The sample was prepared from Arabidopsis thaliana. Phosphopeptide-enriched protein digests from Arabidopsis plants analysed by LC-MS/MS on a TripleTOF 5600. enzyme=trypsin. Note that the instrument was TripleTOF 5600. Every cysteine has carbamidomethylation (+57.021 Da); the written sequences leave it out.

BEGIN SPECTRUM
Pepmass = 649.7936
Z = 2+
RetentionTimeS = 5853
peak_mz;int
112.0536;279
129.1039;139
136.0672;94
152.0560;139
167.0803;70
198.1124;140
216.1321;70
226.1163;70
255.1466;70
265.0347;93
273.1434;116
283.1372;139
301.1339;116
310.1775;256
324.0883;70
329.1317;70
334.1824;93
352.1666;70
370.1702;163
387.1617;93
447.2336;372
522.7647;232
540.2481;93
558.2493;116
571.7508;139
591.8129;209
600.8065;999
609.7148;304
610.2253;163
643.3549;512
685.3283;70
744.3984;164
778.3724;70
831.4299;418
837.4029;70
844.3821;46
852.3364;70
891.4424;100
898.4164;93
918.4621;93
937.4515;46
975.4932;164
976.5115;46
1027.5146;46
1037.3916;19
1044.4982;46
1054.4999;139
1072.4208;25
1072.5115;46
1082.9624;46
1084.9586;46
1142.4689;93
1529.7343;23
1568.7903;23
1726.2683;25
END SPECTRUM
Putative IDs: {"GVS[Phospho]GSSTPVHYK": 0.99}
Modified residues: phosphorylation on S3 | Formula: C53H84N15O21P | Calculated monoisotopic mass: 1297.5704 Da | Precursor error: +1.7 ppm | Backbone bonds with an ion: 8 of 11
Annotation: 600.8065 -> precursor-H3PO4++, 643.3549 -> y5, 831.4299 -> y7, 447.2336 -> y3, 310.1775 -> y2, 522.7647 -> y10-H3PO4++, 744.3984 -> y6, 975.4932 -> y9, 370.1702 -> b5-H3PO4, 129.1039 -> a2, 283.1372 -> b4-H3PO4, 571.7508 -> y10++, 1054.4999 -> b11-H3PO4, 558.2493 -> b7-H3PO4, 891.4424 -> b10-H3PO4, 918.4621 -> y8, 1142.4689 -> y10, 226.1163 -> b3-H3PO4, 852.3364 -> b9, 1044.4982 -> y10-H3PO4